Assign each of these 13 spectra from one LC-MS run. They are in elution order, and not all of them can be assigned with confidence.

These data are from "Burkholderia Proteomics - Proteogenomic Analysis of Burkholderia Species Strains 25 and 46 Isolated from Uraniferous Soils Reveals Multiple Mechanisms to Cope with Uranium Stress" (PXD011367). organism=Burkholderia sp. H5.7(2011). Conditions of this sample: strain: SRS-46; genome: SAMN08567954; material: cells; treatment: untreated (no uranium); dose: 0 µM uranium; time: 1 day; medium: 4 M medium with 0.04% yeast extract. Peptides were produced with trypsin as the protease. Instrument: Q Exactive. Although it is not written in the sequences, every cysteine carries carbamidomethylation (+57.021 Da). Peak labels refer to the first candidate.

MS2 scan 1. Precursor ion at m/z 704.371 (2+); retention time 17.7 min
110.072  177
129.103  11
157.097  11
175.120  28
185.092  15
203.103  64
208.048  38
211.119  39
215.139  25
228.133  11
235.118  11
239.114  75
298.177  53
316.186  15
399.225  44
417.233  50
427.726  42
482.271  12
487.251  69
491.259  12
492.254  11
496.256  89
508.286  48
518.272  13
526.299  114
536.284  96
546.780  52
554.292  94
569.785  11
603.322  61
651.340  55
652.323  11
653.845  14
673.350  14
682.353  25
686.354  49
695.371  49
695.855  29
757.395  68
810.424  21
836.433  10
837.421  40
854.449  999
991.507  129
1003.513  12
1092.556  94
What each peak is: [(854.449, "y8"), (110.072, "H immonium"), (991.507, "y9"), (526.299, "a5"), (536.284, "b5-H2O"), (554.292, "b5"), (1092.556, "y10"), (496.256, "y9(2+)"), (239.114, "int(TH)"), (487.251, "y9-H2O(2+)"), (757.395, "y7"), (203.103, "b2"), (603.322, "y11(2+)"), (651.340, "b6"), (298.177, "b3-H2O"), (546.780, "y10(2+)"), (417.233, "b4"), (686.354, "y6"), (695.371, "precursor-H2O(2+)"), (399.225, "b4-H2O"), (427.726, "y8(2+)"), (837.421, "y8-NH3"), (211.119, "int(TH-CO)"), (695.855, "precursor-NH3(2+)"), (175.120, "y1"), (215.139, "int(TI)"), (185.092, "b2-H2O"), (316.186, "b3"), (653.845, "y12(2+)"), (235.118, "int(HP)"), (836.433, "y8-H2O")]
Candidate: TTITHPATTTHAR
P(correct): 0.99
Molecular formula: C59H98N20O20; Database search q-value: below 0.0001; Measured neutral mass: 1406.727 Da

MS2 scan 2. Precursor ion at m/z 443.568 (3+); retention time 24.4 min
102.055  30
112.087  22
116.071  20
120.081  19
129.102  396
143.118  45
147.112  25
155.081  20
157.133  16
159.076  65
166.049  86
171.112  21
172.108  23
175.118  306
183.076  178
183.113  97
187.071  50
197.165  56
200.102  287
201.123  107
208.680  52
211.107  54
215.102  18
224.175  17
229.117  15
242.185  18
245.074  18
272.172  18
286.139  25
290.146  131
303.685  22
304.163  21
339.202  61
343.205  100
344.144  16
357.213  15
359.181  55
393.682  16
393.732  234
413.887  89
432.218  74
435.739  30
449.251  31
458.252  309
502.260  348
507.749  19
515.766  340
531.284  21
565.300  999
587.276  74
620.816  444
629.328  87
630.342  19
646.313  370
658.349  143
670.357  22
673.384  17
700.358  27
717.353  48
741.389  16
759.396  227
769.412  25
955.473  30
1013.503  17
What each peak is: [(565.300, "y9(2+)"), (620.816, "y10-NH3(2+)"), (515.766, "y8(2+)"), (458.252, "y7(2+)"), (175.118, "y1"), (200.102, "b2"), (393.732, "y6(2+)"), (183.076, "b2-NH3"), (201.123, "int(EV-CO)"), (629.328, "y10(2+)"), (211.107, "int(EV-H2O)"), (449.251, "y7-H2O(2+)"), (102.055, "E immonium"), (172.108, "a2"), (112.087, "R-NH3 immonium"), (670.357, "y5-NH3"), (304.163, "y2"), (531.284, "y4"), (215.102, "int(VD)"), (245.074, "int(DE)"), (1013.503, "y8-NH3"), (344.144, "int(VDE)"), (229.117, "int(EV)")]
Candidate: AQVDEVRQVER
P(correct): 0.99
Molecular formula: C54H93N19O20; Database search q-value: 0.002; Measured neutral mass: 1327.682 Da

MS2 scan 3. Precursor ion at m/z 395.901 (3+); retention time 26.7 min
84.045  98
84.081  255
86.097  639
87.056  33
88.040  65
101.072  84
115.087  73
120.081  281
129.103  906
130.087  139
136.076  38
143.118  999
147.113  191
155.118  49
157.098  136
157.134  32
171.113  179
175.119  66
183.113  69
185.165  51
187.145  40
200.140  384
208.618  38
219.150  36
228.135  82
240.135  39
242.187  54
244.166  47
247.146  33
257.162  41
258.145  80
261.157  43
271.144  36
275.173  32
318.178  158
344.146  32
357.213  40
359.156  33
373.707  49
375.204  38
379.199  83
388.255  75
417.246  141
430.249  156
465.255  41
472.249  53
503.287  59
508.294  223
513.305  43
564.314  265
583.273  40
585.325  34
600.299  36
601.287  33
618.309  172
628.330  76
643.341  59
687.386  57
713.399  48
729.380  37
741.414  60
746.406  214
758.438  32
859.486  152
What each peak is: [(143.118, "a2"), (129.103, "y1-H2O"), (86.097, "L/I immonium"), (200.140, "a3"), (84.081, "K-NH3 immonium"), (508.294, "y9(2+)"), (746.406, "y6"), (147.113, "y1"), (171.113, "b2"), (618.309, "y5"), (430.249, "y7(2+)"), (859.486, "y7"), (130.087, "y1-NH3"), (157.098, "int(VG)"), (84.045, "Q-NH3 immonium"), (101.072, "Q immonium"), (228.135, "b3"), (258.145, "y2-NH3"), (388.255, "y3"), (88.040, "D immonium"), (503.287, "y4"), (242.187, "int(LK)"), (373.707, "y6(2+)"), (257.162, "y2-H2O"), (357.213, "int(LKD)"), (729.380, "y6-NH3"), (600.299, "y5-H2O"), (601.287, "y5-NH3"), (359.156, "int(KDD)"), (344.146, "int(DDL)"), (275.173, "y2")]
Candidate: AVGVLKDDLQK
P(correct): 0.99
Molecular formula: C52H92N14O17; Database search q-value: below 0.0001; Measured neutral mass: 1184.681 Da

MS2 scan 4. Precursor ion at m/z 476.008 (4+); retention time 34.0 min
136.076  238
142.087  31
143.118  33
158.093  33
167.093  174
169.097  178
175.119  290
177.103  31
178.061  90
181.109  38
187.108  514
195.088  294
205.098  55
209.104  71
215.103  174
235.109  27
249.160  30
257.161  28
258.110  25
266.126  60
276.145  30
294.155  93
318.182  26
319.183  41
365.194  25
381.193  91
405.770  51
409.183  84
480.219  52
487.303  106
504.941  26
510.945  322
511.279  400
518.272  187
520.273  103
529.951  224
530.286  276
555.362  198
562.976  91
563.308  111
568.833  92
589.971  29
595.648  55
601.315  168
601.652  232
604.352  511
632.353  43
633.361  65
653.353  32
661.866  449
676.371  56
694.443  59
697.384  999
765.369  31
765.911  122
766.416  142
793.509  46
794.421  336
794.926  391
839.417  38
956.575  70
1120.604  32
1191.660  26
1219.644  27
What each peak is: [(697.384, "y12(2+)"), (187.108, "a2"), (604.352, "y10(2+)"), (661.866, "y11(2+)"), (511.279, "y13(3+) isotope"), (794.926, "y14(2+) isotope"), (794.421, "y14(2+)"), (510.945, "y13(3+)"), (195.088, "int(GH)"), (175.119, "y1"), (530.286, "y14(3+) isotope"), (136.076, "Y immonium"), (601.652, "y16(3+) isotope"), (529.951, "y14(3+)"), (555.362, "y5"), (169.097, "int(PA)"), (215.103, "b2"), (167.093, "int(GH-CO)"), (601.315, "y16(3+)"), (766.416, "y13(2+) isotope"), (765.911, "y13(2+)"), (563.308, "y15(3+) isotope"), (487.303, "y8(2+)"), (294.155, "int(VGH)"), (568.833, "y9(2+)"), (562.976, "y15(3+)"), (409.183, "int(DVGH)"), (209.104, "int(HA)"), (956.575, "y8-NH3"), (266.126, "int(GHA)"), (694.443, "y6-NH3"), (405.770, "y7(2+)"), (793.509, "y7-NH3"), (181.109, "int(HA-CO)"), (158.093, "y1-NH3"), (653.353, "y11-NH3(2+)"), (257.161, "y2-NH3"), (235.109, "int(AY)"), (365.194, "int(VGHA)"), (258.110, "int(ADA)")]
Candidate: VDVGHADAYYVRPAIVR
P(correct): 0.99
Molecular formula: C86H133N25O24; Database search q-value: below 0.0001; Measured neutral mass: 1900.003 Da

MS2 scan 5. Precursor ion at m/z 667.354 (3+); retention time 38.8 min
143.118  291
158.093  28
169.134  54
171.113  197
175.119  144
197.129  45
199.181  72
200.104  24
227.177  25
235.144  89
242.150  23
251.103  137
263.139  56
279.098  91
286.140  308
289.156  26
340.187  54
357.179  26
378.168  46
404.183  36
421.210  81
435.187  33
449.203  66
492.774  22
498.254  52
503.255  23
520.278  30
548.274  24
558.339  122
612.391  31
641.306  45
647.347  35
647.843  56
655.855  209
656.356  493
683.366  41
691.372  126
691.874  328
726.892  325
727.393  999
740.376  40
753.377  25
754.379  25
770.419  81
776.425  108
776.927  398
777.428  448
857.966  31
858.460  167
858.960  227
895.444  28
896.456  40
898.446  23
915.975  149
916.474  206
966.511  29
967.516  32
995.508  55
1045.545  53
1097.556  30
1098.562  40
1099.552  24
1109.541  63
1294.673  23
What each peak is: [(726.892, "y15(2+)"), (286.140, "b3"), (143.118, "a2"), (655.855, "y13(2+)"), (171.113, "b2"), (175.119, "y1"), (691.372, "y14(2+)"), (558.339, "y6"), (776.425, "y16(2+)"), (421.210, "a4"), (770.419, "y8"), (449.203, "b4"), (378.168, "int(DYV)"), (1098.562, "y11-NH3 isotope"), (647.347, "y13-NH3(2+)"), (967.516, "y10-NH3 isotope"), (857.966, "y17(2+)"), (1097.556, "y11-NH3"), (520.278, "a5"), (966.511, "y10-NH3"), (158.093, "y1-NH3"), (357.179, "int(DVAA)"), (548.274, "b5"), (242.150, "int(VAA)")]
Candidate: GIDYVAAPVMGRPDVAAAAR
P(correct): 0.45
Other candidates: GLDYVAAPVMGRPDVAAAAR [0.45]
Measured neutral mass: 1999.040 Da

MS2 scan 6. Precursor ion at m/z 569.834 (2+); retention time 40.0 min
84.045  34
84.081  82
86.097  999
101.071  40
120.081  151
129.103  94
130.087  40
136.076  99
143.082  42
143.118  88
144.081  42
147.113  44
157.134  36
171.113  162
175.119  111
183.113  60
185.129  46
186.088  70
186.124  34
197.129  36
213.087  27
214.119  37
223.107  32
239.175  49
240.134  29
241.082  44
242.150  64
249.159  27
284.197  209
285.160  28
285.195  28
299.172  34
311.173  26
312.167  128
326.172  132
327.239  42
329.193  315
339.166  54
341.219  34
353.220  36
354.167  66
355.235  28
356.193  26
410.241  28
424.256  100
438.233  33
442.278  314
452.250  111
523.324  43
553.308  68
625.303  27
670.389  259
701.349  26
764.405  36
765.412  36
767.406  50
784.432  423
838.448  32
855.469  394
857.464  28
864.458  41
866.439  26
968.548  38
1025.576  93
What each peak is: [(86.097, "L/I immonium"), (784.432, "y7"), (855.469, "y8"), (329.193, "y3"), (442.278, "y4"), (670.389, "y6"), (284.197, "b3"), (171.113, "b2"), (312.167, "y3-NH3"), (452.250, "b5-NH3"), (175.119, "y1"), (1025.576, "y10"), (143.118, "a2"), (186.088, "int(AN)"), (553.308, "y5-H2O"), (242.150, "int(GLA)"), (767.406, "y7-NH3"), (185.129, "int(LA)"), (327.239, "a4"), (968.548, "y9"), (214.119, "int(NV)"), (157.134, "int(LA-CO)"), (299.172, "int(LAN)"), (186.124, "int(NV-CO)"), (84.045, "E-H2O immonium"), (838.448, "y8-NH3"), (355.235, "b4"), (356.193, "int(GLAN)")]
Candidate: LGLANVELPGR
P(correct): 0.99
Molecular formula: C50H87N15O15; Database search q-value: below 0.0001; Measured neutral mass: 1137.653 Da

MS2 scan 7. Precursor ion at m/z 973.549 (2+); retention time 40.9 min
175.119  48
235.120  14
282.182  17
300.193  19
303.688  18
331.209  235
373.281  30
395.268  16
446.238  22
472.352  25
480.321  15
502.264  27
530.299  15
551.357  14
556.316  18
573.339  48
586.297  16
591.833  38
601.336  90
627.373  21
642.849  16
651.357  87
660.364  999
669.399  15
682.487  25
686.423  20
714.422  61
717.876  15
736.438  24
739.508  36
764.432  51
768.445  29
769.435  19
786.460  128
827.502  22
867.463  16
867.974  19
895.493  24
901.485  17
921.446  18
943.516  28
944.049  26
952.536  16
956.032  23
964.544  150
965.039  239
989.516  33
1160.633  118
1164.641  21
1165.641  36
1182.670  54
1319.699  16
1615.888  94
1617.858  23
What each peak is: [(660.364, "y12(2+)"), (965.039, "precursor-NH3(2+)"), (331.209, "y3"), (964.544, "precursor-H2O(2+)"), (786.460, "y7"), (1160.633, "b11"), (1615.888, "b15"), (651.357, "y12-H2O(2+)"), (1182.670, "y11"), (764.432, "b7"), (175.119, "y1"), (591.833, "y11(2+)"), (1165.641, "y11-NH3"), (768.445, "y7-H2O"), (736.438, "a7"), (446.238, "y4"), (1164.641, "y11-H2O"), (627.373, "b6"), (300.193, "b3"), (769.435, "y7-NH3"), (282.182, "b3-H2O"), (901.485, "y8"), (395.268, "b4-H2O"), (867.463, "y16(2+)"), (717.876, "y13(2+)"), (235.120, "int(HP)")]
Candidate: VLSIVDHPALDAIRDGVR
P(correct): 0.99
Molecular formula: C85H144N26O26; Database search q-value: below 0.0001; Measured neutral mass: 1945.083 Da

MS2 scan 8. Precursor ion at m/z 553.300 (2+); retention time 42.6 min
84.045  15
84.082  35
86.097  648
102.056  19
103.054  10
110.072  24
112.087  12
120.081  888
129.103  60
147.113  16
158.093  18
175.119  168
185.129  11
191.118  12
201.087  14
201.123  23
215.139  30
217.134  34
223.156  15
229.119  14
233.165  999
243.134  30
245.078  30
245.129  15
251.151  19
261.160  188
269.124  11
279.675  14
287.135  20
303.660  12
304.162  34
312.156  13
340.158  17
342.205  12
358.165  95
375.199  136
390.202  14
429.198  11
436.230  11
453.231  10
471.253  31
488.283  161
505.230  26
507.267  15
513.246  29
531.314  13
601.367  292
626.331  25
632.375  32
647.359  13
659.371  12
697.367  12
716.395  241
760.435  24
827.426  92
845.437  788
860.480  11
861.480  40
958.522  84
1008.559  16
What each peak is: [(233.165, "a2"), (120.081, "F immonium"), (845.437, "b8"), (86.097, "L/I immonium"), (716.395, "b7"), (261.160, "b2"), (827.426, "b8-H2O"), (958.522, "y9"), (129.103, "y1-H2O"), (84.082, "K-NH3 immonium"), (471.253, "y9-NH3(2+)"), (201.123, "int(LD-CO)"), (102.056, "E immonium"), (147.113, "y1"), (84.045, "E-H2O immonium"), (201.087, "int(AE)"), (390.202, "y3"), (229.119, "int(LD)"), (429.198, "int(LDAE)")]
Candidate: FIGVLDAENK
P(correct): 0.80
Measured neutral mass: 1104.585 Da

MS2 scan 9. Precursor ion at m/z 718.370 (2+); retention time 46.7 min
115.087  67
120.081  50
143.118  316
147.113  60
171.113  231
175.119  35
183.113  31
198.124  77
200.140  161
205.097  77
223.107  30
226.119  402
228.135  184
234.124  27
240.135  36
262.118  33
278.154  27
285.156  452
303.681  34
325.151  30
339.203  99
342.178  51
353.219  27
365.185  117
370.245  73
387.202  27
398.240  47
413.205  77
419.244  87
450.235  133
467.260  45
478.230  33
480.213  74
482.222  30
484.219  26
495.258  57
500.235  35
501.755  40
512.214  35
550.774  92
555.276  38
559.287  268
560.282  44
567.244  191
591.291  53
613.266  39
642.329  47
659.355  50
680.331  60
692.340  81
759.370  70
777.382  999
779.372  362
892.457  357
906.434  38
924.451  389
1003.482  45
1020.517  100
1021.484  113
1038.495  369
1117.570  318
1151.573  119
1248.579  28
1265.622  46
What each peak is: [(777.382, "y7"), (285.156, "b3"), (924.451, "y8"), (1038.495, "y9"), (143.118, "a2"), (171.113, "b2"), (567.244, "y5"), (228.135, "int(LN)"), (200.140, "int(LN-CO)"), (1151.573, "y10"), (365.185, "y3"), (413.205, "int(PLSD)"), (480.213, "y4"), (370.245, "a4"), (759.370, "y7-H2O"), (680.331, "y6"), (147.113, "y1"), (495.258, "b5-NH3"), (342.178, "int(NLN)"), (659.355, "b6"), (120.081, "F immonium"), (398.240, "b4"), (642.329, "b6-NH3"), (1265.622, "y11"), (906.434, "y8-H2O"), (500.235, "int(PLSDS)"), (262.118, "int(NF)"), (278.154, "y2"), (234.124, "int(NF-CO)")]
Candidate: GLNLNFPLSDSMK
P(correct): 0.99
Molecular formula: C63H102N16O20S; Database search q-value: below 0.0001; Measured neutral mass: 1434.725 Da
Further peaks fit a co-eluting peptide: FGIPQISTGDMLR/2 at m/z 717.88, with y1 175.119, b2 205.097, y3 419.244, y5 591.291, y6 692.340, y7 779.372, y8 892.457, y9 1020.517, y10 1117.570

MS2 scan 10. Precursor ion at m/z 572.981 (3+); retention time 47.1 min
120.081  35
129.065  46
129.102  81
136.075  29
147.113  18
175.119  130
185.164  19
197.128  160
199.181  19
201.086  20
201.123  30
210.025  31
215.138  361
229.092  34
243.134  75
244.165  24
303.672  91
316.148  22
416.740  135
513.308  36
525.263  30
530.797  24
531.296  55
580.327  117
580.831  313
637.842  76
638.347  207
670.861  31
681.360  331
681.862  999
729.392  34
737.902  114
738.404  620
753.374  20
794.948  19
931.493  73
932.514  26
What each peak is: [(215.138, "a2"), (681.360, "y11(2+)"), (416.740, "y6(2+)"), (175.119, "y1"), (580.327, "y9(2+)"), (737.902, "y12(2+)"), (637.842, "y10(2+)"), (243.134, "b2"), (513.308, "y4"), (729.392, "y12-NH3(2+)"), (136.075, "Y immonium"), (530.797, "y8(2+)"), (316.148, "int(ISD)")]
Candidate: EIISDVLDRYPQLR
P(correct): 0.99
Molecular formula: C76H125N21O24; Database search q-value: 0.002; Measured neutral mass: 1715.921 Da

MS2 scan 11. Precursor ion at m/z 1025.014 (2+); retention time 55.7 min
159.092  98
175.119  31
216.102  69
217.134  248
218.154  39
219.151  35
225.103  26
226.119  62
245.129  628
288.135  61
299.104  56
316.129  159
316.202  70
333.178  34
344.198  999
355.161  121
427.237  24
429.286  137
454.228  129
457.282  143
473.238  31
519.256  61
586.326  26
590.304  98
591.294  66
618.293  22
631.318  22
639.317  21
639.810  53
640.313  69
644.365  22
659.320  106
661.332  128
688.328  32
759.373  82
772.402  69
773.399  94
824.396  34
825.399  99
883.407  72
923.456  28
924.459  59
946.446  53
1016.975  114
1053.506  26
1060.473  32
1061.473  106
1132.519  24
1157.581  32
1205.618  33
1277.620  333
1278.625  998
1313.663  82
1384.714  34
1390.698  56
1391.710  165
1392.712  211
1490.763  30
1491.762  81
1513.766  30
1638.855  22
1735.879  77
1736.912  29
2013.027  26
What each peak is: [(1277.620, "y11"), (316.129, "b2"), (661.332, "y6"), (659.320, "b5"), (159.092, "W immonium"), (772.402, "b6"), (288.135, "a2"), (519.256, "y4"), (1390.698, "y12"), (218.154, "y2"), (824.396, "y7"), (333.178, "y3"), (923.456, "y8"), (639.317, "y11(2+)")]
Candidate: WEPFVIPQEVYAAWDAK
P(correct): 0.99
Molecular formula: C100H137N21O26; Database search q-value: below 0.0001; Measured neutral mass: 2048.013 Da

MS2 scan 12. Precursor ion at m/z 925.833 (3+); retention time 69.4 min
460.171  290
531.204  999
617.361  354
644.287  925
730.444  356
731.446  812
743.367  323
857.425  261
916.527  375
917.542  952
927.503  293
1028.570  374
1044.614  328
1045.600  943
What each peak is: [(531.204, "b6"), (644.287, "b7"), (743.367, "b8"), (460.171, "b5")]
Candidate: DSGAEAIVILENFATTLQAVIANTSVK
P(correct): 0.60
Measured neutral mass: 2774.477 Da

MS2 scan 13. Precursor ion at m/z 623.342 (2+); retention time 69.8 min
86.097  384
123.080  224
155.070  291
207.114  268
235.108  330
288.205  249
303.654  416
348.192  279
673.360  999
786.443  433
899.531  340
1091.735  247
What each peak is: [(786.443, "b7"), (86.097, "L/I immonium"), (899.531, "b8")]
Candidate: EKMAAVRIGDR
P(correct): 0.60
Measured neutral mass: 1244.669 Da